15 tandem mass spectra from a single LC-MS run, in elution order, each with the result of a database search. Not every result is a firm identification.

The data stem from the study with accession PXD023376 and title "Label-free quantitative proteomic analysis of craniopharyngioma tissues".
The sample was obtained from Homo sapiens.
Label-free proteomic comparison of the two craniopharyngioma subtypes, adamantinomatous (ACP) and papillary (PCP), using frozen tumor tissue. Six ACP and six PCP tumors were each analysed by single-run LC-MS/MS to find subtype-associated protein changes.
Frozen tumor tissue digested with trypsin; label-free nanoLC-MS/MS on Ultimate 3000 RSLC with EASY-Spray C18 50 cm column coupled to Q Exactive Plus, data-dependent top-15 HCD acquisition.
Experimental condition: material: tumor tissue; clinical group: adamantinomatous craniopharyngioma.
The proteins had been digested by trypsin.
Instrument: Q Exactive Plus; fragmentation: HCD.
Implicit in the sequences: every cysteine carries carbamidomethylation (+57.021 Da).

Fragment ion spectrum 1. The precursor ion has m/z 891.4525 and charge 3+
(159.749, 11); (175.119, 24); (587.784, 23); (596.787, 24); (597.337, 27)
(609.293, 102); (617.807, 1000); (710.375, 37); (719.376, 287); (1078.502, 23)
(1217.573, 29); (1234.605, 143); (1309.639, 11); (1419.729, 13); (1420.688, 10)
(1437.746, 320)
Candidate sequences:
  KRDFTNEAPPAPLPDASASPLSPHR as its M+1 isotope: tentative, 60%
Ion assignments: [(617.807, "y12^2+"), (1437.746, "b13"), (719.376, "b13^2+"), (1234.605, "y12"), (609.293, "y12-NH3^2+"), (710.375, "b13-H2O^2+"), (175.119, "y1"), (1419.729, "b13-H2O")]

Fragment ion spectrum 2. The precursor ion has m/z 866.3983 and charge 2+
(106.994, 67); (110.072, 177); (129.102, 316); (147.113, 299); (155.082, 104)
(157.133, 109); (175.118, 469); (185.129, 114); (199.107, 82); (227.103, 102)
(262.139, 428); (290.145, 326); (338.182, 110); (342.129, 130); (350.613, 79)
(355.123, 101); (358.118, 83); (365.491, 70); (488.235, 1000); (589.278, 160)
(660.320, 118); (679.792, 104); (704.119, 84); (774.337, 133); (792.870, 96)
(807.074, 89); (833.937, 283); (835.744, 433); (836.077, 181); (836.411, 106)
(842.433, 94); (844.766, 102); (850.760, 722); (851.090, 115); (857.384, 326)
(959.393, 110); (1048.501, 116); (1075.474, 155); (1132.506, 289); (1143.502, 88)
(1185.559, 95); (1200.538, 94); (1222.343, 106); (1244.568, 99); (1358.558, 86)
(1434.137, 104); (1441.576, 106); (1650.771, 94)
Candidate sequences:
  AIN(deam)SCHTSSLATPEDK: fairly confident, 95%
Backbone bonds with an ion: 9 of 15
Ion assignments: [(488.235, "y4"), (262.139, "y2"), (857.384, "parent-H2O^2+"), (129.102, "y1-H2O"), (147.113, "y1"), (110.072, "imm H"), (589.278, "y5"), (774.337, "y14^2+"), (342.129, "PED internal"), (660.320, "y6"), (1048.501, "y10"), (185.129, "b2"), (959.393, "b9"), (157.133, "a2"), (1244.568, "b12"), (1185.559, "y11"), (842.433, "y8-H2O"), (1143.502, "b11")]

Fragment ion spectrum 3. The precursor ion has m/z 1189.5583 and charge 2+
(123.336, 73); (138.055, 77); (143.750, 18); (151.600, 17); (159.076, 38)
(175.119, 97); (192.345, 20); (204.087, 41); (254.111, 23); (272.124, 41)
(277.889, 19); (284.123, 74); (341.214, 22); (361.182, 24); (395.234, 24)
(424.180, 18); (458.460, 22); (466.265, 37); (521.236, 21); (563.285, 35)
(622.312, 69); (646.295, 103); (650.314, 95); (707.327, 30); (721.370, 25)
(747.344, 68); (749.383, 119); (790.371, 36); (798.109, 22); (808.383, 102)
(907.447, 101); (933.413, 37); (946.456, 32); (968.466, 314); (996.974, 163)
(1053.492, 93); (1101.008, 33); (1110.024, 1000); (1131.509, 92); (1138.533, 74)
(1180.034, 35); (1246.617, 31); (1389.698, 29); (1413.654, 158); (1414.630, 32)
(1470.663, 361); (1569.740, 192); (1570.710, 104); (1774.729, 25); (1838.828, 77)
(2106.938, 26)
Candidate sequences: unassigned

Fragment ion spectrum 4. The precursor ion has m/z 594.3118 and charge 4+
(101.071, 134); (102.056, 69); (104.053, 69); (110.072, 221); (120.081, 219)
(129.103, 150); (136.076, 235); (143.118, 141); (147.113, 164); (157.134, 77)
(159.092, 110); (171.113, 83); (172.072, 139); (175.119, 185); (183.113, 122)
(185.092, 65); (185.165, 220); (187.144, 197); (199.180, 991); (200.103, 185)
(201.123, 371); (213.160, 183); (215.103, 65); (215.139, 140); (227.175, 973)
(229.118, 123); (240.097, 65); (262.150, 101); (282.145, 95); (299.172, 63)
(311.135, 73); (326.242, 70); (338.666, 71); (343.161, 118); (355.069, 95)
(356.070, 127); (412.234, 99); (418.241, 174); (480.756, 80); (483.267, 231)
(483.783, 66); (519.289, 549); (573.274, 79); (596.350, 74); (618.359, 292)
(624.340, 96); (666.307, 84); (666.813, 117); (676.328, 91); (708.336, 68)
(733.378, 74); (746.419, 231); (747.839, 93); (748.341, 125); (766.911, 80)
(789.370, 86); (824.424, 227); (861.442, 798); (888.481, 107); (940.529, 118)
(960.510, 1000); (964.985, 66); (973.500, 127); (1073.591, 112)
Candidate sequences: unknown

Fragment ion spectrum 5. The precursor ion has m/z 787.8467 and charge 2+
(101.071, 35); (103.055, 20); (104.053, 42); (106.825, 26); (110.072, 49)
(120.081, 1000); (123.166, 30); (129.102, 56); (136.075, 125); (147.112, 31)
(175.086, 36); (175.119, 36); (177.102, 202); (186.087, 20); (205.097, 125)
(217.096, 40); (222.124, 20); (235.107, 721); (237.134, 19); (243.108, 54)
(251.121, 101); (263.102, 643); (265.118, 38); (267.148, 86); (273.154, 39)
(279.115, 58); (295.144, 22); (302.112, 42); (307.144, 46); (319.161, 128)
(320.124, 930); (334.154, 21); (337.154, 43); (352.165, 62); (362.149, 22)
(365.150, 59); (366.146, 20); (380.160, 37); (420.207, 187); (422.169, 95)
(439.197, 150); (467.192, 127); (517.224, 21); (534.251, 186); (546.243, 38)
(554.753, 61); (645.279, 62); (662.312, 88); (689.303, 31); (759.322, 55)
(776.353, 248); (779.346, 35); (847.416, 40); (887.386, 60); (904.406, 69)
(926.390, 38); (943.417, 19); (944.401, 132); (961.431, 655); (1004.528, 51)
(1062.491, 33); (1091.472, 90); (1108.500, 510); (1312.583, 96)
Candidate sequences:
  DFGFFGQNQNTGS(fo)K: fairly confident, 85%
Backbone bonds with an ion: 11 of 13
Ion assignments: [(120.081, "imm F"), (320.124, "b3"), (235.107, "a2"), (961.431, "y9"), (263.102, "b2"), (1108.500, "y10"), (776.353, "y7"), (177.102, "FG-CO internal"), (420.207, "y4"), (534.251, "y5"), (439.197, "a4"), (944.401, "y9-NH3"), (319.161, "y3"), (467.192, "b4"), (205.097, "FG internal"), (1312.583, "y12"), (1091.472, "y10-NH3"), (662.312, "y6"), (267.148, "FF-CO internal"), (904.406, "y8"), (645.279, "y6-NH3"), (352.165, "FGF internal"), (554.753, "y10^2+"), (887.386, "y8-NH3"), (129.102, "y1-H2O"), (759.322, "y7-NH3"), (243.108, "QN internal"), (302.112, "b3-H2O"), (546.243, "y10-NH3^2+"), (101.071, "imm Q"), (147.112, "y1"), (295.144, "FF internal"), (517.224, "y5-NH3"), (186.087, "GQ internal"), (943.417, "y9-H2O")]

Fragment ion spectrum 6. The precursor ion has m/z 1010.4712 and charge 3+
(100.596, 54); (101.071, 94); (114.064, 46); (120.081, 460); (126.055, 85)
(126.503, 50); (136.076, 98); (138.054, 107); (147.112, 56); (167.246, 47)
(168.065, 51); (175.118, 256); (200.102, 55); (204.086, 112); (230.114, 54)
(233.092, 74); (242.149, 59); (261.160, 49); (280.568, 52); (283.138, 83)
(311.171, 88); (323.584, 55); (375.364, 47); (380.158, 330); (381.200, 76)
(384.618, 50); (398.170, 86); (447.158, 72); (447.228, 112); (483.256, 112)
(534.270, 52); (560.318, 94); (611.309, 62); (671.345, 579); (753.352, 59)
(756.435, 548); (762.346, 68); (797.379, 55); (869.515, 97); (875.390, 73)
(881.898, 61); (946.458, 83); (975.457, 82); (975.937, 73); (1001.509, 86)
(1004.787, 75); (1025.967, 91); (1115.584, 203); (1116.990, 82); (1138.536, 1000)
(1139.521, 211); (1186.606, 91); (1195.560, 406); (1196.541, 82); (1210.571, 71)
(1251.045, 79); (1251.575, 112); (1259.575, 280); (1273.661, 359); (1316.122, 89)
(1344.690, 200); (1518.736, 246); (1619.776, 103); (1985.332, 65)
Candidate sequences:
  RPQPGASGRSTHTDGGGSSPAGEQEPSQHR as its M+1 isotope: doubtful, 25%
Ion assignments: [(1138.536, "y10"), (175.118, "y1"), (1139.521, "y22^2+"), (1251.575, "b26^2+"), (1619.776, "b17"), (101.071, "imm Q"), (762.346, "y15^2+"), (753.352, "y6")]

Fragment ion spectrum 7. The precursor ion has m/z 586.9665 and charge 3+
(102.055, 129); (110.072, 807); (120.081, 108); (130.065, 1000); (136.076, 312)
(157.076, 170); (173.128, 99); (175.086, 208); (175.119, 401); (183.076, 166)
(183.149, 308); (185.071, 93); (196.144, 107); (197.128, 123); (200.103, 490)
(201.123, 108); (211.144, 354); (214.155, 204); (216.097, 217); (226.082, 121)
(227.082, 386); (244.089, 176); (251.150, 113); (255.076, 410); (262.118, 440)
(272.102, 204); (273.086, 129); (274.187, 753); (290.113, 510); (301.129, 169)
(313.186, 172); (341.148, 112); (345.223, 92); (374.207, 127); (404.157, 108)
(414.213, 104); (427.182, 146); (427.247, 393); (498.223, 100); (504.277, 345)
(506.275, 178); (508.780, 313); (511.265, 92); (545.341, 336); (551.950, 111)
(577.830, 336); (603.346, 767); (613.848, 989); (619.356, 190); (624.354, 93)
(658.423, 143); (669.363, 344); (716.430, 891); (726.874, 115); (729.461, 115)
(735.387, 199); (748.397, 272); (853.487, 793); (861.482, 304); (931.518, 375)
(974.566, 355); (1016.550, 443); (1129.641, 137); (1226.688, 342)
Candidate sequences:
  SW(ox)NEPLYHLVTEVR: leaning, 75%
Ion assignments: [(613.848, "y10^2+"), (716.430, "y6"), (110.072, "imm H"), (853.487, "y7"), (603.346, "y5"), (274.187, "y2"), (290.113, "b2"), (1016.550, "y8"), (262.118, "a2"), (175.119, "y1"), (427.247, "y7^2+"), (211.144, "PL internal"), (504.277, "y4"), (669.363, "y11-H2O^2+"), (1226.688, "y10"), (508.780, "y8^2+"), (136.076, "imm Y"), (183.149, "PL-CO internal"), (272.102, "b2-H2O"), (735.387, "y12^2+"), (301.129, "YH internal"), (1129.641, "y9"), (102.055, "imm E"), (374.207, "PLY internal"), (726.874, "y12-NH3^2+"), (251.150, "HL internal"), (341.148, "NEP internal"), (404.157, "b3"), (201.123, "VT internal"), (414.213, "LYH internal"), (173.128, "VT-CO internal"), (624.354, "PLYHL internal"), (511.265, "PLYH internal")]

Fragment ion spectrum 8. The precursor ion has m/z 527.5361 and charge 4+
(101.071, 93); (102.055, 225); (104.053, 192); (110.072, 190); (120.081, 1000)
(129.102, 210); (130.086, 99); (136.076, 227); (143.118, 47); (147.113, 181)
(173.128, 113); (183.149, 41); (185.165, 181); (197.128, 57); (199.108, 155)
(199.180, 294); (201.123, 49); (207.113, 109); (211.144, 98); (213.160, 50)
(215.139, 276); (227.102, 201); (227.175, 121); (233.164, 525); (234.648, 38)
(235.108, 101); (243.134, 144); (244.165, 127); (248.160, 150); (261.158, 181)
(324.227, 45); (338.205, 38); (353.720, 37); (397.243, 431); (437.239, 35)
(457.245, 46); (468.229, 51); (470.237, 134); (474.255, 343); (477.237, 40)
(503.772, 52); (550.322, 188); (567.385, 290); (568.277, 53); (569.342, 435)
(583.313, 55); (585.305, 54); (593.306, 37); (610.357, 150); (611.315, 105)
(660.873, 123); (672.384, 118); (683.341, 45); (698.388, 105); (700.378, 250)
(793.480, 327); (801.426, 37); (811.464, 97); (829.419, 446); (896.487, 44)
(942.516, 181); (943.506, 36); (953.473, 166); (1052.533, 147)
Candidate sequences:
  RLLEGMELIVS(fo)QVHPETK: fairly confident, 85%
Backbone bonds with an ion: 10 of 17
Ion assignments: [(829.419, "b7"), (569.342, "b5"), (474.255, "y4"), (700.378, "b6"), (102.055, "imm E"), (129.102, "y1-H2O"), (104.053, "imm M"), (110.072, "imm H"), (147.113, "y1"), (953.473, "y8"), (248.160, "y2"), (1052.533, "y9"), (672.384, "a6"), (611.315, "y5"), (130.086, "y1-NH3"), (101.071, "imm Q"), (583.313, "y10^2+"), (468.229, "y8-H2O^2+"), (477.237, "y8^2+"), (593.306, "y5-H2O"), (801.426, "a7")]

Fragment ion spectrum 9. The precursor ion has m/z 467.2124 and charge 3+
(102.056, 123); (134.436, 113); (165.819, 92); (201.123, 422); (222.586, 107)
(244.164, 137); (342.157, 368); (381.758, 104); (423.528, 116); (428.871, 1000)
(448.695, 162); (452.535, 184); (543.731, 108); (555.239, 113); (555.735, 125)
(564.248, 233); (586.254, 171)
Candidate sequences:
  TVEITDSTM(ox)CPK as its M+2 isotope: doubtful, 35%
Ion assignments: [(201.123, "b2"), (244.164, "y2"), (102.056, "imm E")]

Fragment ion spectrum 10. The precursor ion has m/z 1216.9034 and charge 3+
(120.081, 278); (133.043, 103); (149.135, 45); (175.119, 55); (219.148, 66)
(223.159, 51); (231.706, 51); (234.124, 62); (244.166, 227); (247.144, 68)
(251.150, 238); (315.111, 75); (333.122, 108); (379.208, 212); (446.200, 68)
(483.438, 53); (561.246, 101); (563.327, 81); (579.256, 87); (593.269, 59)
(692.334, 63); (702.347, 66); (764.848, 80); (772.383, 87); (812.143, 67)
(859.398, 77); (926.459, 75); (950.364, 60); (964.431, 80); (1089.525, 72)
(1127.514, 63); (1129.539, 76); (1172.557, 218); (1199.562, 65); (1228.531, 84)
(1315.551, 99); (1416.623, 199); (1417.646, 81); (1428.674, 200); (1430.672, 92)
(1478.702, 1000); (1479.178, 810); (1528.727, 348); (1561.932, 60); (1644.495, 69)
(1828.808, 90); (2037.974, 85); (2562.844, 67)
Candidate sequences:
  FVCTALPPEAVHAGCPLPAMPMQGGAQSPEEELR as its M+1 isotope: doubtful, 25%
Ion assignments: [(1478.702, "y28^2+"), (1528.727, "y14"), (120.081, "imm F"), (1172.557, "y11"), (379.208, "AVHA internal"), (333.122, "CTA internal"), (133.043, "imm C(cam)"), (561.246, "b5-H2O"), (579.256, "b5"), (772.383, "y6"), (2037.974, "y19"), (764.848, "y14^2+"), (315.111, "GCP internal"), (247.144, "b2"), (219.148, "a2"), (692.334, "b6"), (175.119, "y1")]

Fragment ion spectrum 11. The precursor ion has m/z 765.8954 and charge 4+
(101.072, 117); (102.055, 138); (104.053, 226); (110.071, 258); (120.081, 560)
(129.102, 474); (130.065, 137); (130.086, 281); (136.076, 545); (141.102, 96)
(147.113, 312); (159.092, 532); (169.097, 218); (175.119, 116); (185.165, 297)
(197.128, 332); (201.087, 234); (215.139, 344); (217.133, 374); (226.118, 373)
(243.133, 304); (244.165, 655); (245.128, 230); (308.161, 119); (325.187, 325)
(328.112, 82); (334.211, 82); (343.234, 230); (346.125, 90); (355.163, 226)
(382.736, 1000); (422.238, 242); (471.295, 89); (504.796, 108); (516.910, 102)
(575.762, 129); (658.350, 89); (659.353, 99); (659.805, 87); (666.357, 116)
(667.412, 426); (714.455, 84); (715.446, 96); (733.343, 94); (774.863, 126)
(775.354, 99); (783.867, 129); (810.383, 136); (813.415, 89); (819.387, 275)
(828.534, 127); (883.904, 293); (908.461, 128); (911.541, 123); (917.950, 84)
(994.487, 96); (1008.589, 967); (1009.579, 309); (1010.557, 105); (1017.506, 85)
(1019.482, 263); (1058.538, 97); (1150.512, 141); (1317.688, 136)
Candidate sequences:
  KGKN(deam)GGPAYEM(ox)PAFTAELTAPFPPVGAPVK as its M+1 isotope: fairly confident, 90%
Backbone bonds with an ion: 13 of 29
Ion assignments: [(382.736, "y8^2+"), (1008.589, "y10"), (120.081, "imm F"), (136.076, "imm Y"), (129.102, "y1-H2O"), (667.412, "y7"), (217.133, "PF-CO internal"), (226.118, "GPA internal"), (215.139, "LT internal"), (197.128, "PV internal"), (325.187, "PVGA internal"), (147.113, "y1"), (243.133, "EL internal"), (883.904, "b17^2+"), (130.086, "y1-NH3"), (819.387, "b16^2+"), (422.238, "PPVGA internal"), (201.087, "AE internal"), (343.234, "y3"), (245.128, "PF internal"), (104.053, "imm M"), (169.097, "b2-NH3"), (1150.512, "b11"), (102.055, "imm E"), (810.383, "b16-H2O^2+"), (575.762, "b11^2+"), (783.867, "b15^2+"), (774.863, "b15-H2O^2+"), (911.541, "y9"), (504.796, "y10^2+"), (775.354, "b15-NH3^2+"), (733.343, "b14^2+"), (471.295, "y5"), (659.805, "b13^2+"), (334.211, "y7^2+")]

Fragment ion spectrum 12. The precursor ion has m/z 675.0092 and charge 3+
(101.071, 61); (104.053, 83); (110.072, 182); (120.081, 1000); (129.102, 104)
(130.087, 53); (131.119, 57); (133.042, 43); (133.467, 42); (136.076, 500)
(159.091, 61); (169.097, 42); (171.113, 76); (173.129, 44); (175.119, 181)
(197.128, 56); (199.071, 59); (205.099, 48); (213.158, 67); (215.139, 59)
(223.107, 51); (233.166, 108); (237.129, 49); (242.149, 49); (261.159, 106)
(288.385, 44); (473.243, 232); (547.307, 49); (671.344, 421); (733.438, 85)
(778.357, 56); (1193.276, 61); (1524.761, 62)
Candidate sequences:
  KDPELWAHVLEETNPSR as its M+2 isotope: doubtful, 35%
  KHADSVAELGEQIDNLQR: doubtful, 15%
More than one peptide fits the precursor and some of the fragments.
Ion assignments for the leading candidate: [(473.243, "y4"), (110.072, "imm H"), (175.119, "y1"), (159.091, "imm W"), (237.129, "y4^2+")]

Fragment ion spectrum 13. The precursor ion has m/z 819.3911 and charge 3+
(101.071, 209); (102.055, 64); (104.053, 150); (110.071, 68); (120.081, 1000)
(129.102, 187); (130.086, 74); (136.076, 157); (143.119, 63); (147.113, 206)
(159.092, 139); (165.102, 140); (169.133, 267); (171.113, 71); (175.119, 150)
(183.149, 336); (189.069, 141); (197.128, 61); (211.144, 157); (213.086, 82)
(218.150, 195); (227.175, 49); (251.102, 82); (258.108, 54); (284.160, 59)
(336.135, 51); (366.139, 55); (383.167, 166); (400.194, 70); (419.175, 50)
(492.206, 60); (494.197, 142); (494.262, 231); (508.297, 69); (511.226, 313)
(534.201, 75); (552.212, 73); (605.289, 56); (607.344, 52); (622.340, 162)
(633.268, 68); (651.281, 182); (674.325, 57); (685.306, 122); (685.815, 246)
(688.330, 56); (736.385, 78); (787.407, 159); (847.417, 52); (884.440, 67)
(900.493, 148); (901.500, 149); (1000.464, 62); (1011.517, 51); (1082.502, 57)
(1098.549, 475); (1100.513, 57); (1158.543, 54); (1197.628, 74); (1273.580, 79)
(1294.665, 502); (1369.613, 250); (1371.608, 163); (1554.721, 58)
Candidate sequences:
  MGFTDVGPNNQPVSFQEIFEAK as its M+1 isotope: fairly confident, 90%
Backbone bonds with an ion: 13 of 21
Ion assignments: [(120.081, "imm F"), (1294.665, "y11"), (1098.549, "y9"), (169.133, "PV-CO internal"), (494.262, "y4"), (101.071, "imm Q"), (147.113, "y1"), (218.150, "y2"), (129.102, "y1-H2O"), (651.281, "b6"), (383.167, "GPNN internal"), (104.053, "imm M"), (189.069, "b2"), (736.385, "y6"), (534.201, "b5-H2O"), (1197.628, "y10"), (130.086, "y1-NH3"), (552.212, "b5"), (633.268, "b6-H2O"), (102.055, "imm E"), (197.128, "PV internal"), (492.206, "SFQE internal"), (284.160, "PVS internal"), (688.330, "PVSFQE internal"), (258.108, "QE internal"), (847.417, "y7-NH3"), (607.344, "y5"), (336.135, "b3"), (1011.517, "y8"), (419.175, "b4-H2O")]

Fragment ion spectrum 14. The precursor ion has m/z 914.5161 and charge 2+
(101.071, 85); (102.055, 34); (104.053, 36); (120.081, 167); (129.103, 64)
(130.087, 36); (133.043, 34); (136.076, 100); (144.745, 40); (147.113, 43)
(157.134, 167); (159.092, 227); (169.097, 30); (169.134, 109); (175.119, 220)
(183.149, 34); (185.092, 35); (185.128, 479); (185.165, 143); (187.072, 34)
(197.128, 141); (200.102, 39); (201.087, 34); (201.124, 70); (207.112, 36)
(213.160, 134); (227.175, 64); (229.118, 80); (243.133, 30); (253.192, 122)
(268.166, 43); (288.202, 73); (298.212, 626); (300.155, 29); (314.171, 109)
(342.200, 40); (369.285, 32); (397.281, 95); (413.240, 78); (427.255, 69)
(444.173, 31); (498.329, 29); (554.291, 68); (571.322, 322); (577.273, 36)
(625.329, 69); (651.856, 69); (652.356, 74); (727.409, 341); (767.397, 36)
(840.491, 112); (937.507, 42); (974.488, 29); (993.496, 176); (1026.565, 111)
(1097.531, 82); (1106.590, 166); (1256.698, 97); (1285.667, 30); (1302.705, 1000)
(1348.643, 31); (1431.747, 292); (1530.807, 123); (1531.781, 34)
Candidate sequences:
  ALLVEPVINS(fo)YLLAER: doubtful, 35%
Ion assignments: [(1302.705, "y11"), (298.212, "b3"), (185.128, "b2"), (1431.747, "y12"), (175.119, "y1"), (993.496, "y8"), (157.134, "a2"), (1106.590, "y9"), (185.165, "LV-CO internal"), (197.128, "PV internal"), (213.160, "LV internal"), (1530.807, "y13"), (314.171, "LAE internal"), (169.134, "PV-CO internal"), (136.076, "imm Y"), (397.281, "b4"), (229.118, "VE internal"), (652.356, "y11^2+ M+1"), (201.124, "VE-CO internal"), (651.856, "y11^2+"), (427.255, "LLAE internal"), (227.175, "LL internal"), (342.200, "LVE internal"), (102.055, "imm E"), (201.087, "AE internal"), (369.285, "a4"), (1285.667, "y11-NH3")]

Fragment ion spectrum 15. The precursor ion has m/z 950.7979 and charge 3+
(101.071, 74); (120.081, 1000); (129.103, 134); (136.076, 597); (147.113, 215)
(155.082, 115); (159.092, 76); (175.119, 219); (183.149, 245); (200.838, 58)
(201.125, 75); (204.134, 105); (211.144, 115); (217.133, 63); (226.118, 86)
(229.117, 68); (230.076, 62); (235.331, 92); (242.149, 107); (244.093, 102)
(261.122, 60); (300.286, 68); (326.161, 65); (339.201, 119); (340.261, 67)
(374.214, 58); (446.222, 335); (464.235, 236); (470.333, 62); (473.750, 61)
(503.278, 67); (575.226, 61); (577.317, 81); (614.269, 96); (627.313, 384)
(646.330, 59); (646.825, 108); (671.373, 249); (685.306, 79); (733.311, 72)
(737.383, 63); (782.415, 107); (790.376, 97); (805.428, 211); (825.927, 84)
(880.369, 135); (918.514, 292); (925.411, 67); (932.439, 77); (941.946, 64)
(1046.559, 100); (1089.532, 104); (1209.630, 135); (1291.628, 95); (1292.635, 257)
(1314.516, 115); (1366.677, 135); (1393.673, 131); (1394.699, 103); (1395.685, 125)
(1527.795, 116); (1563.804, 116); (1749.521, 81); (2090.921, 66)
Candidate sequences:
  GNDVEYFISSSSPSGLYQLDLLSTEK as its M+1 isotope: fairly confident, 85%
Backbone bonds with an ion: 9 of 25
Ion assignments: [(120.081, "imm F"), (136.076, "imm Y"), (446.222, "y4-H2O"), (918.514, "y8"), (464.235, "y4"), (147.113, "y1"), (805.428, "y7"), (1209.630, "y10"), (129.103, "y1-H2O"), (1563.804, "y14"), (782.415, "y14^2+"), (1046.559, "y9"), (825.927, "y15^2+"), (577.317, "y5"), (101.071, "imm Q")]